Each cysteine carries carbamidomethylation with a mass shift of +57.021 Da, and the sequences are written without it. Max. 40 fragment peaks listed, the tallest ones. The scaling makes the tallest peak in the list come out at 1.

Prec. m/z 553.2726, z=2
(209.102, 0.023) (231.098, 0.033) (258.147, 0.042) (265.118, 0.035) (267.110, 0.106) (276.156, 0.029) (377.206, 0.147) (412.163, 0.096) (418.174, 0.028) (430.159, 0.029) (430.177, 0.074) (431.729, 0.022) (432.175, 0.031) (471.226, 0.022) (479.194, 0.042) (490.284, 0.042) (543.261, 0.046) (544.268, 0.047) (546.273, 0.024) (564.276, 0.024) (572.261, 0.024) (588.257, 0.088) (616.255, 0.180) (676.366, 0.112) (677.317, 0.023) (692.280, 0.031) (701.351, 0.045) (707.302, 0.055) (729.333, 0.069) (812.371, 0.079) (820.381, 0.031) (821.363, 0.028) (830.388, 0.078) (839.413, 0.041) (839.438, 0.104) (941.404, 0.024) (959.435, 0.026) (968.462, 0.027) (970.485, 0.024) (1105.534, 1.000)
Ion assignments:
ion	m/z
y2 +EK	276.156
y3 +T	377.206
y4 +L	490.284
y5 +W	676.366
y6 +Y	839.438
y7 +E	968.462
b2 +HE	267.110
b3 +Y	430.177
b4 +W	616.255
b5 +L	729.333
b6 +T	830.388
b7 +E	959.435
y2-18	258.147
b3-18	412.163
b6-18	812.371
b7-18	941.404
a4	588.257
precursor-18^2+	544.268
precursor	1105.534
internal-TE	231.098
internal-EYW	479.194
Ranked matches:
- HEYWLTEK (prob. 0.99)
Modifications: none; Chemical formula: C52H72N12O15; Explained intensity: 81%; Cleavages seen: 7 of 7; Neutral mass: 1104.531 Da

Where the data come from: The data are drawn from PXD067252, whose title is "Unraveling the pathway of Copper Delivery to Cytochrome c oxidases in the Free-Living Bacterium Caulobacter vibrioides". Species of origin: Caulobacter vibrioides NA1000. Sample conditions: strain: NA1000; material: whole cells. The enzyme used for digestion was trypsin. Tandem mass spectra were obtained on timsTOF Pro.